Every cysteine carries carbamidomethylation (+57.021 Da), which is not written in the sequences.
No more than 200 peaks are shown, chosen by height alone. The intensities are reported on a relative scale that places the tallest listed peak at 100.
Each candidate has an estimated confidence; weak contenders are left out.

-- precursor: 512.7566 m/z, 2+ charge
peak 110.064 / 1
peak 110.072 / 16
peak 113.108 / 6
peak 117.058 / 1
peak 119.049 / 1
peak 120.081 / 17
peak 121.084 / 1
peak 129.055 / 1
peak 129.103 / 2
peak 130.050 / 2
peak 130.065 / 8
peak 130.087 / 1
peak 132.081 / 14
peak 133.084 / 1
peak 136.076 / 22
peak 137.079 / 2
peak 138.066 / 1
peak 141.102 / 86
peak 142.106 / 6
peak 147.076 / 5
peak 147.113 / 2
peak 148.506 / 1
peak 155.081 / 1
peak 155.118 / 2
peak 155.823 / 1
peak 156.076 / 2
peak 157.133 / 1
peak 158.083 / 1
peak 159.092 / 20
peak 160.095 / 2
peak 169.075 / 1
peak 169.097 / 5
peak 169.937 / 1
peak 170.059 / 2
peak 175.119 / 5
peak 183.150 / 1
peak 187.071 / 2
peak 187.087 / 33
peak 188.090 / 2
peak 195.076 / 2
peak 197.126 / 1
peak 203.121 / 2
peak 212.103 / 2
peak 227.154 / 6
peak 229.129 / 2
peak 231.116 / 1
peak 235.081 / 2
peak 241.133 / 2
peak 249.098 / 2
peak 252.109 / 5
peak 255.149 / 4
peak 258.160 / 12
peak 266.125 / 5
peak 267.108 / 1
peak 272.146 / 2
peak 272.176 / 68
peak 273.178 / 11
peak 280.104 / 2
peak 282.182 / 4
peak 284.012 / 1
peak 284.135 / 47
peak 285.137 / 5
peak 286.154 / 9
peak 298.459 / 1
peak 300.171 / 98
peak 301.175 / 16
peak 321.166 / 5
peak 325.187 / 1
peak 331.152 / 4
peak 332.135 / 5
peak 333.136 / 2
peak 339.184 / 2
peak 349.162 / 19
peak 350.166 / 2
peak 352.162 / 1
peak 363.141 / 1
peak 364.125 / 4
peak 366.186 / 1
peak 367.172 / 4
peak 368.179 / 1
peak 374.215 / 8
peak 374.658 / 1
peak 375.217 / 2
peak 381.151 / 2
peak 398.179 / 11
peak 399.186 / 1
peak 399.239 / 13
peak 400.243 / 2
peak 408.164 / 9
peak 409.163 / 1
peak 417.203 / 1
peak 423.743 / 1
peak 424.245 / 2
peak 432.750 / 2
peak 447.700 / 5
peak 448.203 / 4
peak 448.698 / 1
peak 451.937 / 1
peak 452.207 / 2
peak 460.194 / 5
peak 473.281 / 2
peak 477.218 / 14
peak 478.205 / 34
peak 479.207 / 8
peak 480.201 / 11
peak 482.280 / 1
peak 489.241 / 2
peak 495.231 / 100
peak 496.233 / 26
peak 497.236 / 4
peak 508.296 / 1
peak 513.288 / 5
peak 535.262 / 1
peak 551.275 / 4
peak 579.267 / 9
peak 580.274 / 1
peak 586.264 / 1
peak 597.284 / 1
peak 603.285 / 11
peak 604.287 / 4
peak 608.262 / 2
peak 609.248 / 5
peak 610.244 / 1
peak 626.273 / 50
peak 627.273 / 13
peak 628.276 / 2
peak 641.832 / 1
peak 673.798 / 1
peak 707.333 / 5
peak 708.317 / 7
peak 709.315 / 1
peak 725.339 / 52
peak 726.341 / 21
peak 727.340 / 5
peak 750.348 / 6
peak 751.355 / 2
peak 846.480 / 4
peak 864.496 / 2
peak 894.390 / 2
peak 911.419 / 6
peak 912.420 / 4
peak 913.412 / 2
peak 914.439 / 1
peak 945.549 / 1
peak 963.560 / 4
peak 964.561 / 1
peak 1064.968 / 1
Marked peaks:
147.076: y1 +Q
284.135: y2 +H
398.179: y3 +N
495.231: y4 +P
626.273: y5 +M
725.339: y6 +V
911.419: y7 +W
300.171: b2 +LW
399.239: b3 +V
130.050: y1-NH3
266.125: y2-H2O
267.108: y2-NH3
381.151: y3-NH3
477.218: y4-H2O
478.205: y4-NH3
609.248: y5-NH3
708.317: y6-NH3
894.390: y7-NH3
447.700: y7-NH3++
272.176: a2
203.121: VM-CO internal
212.103: PN internal
231.116: VM internal
252.109: NH internal
258.160: WV-CO internal
286.154: WV internal
349.162: PNH internal
480.201: MPNH internal
110.072: Imm-H
159.092: Imm-W
160.095: Imm-W M+1
273.178: a2 M+1
285.137: y2 M+1
301.175: b2 M+1
350.166: PNH internal M+1
399.186: y3 M+1
400.243: b3 M+1
448.203: y7-NH3++ M+1
479.207: y4-NH3 M+1
496.233: y4 M+1
497.236: y4 M+2
627.273: y5 M+1
628.276: y5 M+2
709.315: y6-NH3 M+1
726.341: y6 M+1
727.340: y6 M+2
912.420: y7 M+1
Proposed peptides: {"LWVMPNHQ": 0.99}
Formula: C47H69N13O11S; Calculated monoisotopic mass: 1023.4960 Da; Error: +2.6 ppm; Bonds covered: 7 of 7; Observed mass: 1023.499 Da

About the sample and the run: The sample originates from Homo sapiens. Fragmentation used: HCD.